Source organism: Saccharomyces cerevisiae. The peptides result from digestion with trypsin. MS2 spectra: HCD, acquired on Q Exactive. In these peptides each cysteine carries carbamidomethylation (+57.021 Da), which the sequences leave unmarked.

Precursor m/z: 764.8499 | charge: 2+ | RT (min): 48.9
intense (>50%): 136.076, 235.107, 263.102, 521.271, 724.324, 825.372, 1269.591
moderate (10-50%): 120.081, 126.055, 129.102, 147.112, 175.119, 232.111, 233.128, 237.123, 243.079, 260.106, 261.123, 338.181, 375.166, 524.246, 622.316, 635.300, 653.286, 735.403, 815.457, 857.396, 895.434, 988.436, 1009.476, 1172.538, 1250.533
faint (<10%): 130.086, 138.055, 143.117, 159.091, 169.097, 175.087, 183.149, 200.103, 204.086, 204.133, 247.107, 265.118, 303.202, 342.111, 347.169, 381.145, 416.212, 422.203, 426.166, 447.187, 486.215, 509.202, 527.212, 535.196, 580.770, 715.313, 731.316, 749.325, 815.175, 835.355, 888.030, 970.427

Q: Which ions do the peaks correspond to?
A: 147.11 is y(1); 521.27 is y(5); 622.32 is y(6); 735.40 is y(7); 895.43 is y(8); 1009.48 is y(9); 1172.54 is y(10); 1269.59 is y(11); 635.30 is y(11)++; 715.31 is y(12)++; 260.11 is b(2); 129.10 is y(1)-H2O; 130.09 is y(1)-NH3; 232.11 is a(2); 375.17 is internal PYN; 535.20 is internal CPYN; 749.33 is internal PYNCLT; 136.08 is imm(Y)

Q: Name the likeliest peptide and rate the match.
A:
1. VCPYNCLTPGGYK (0.99)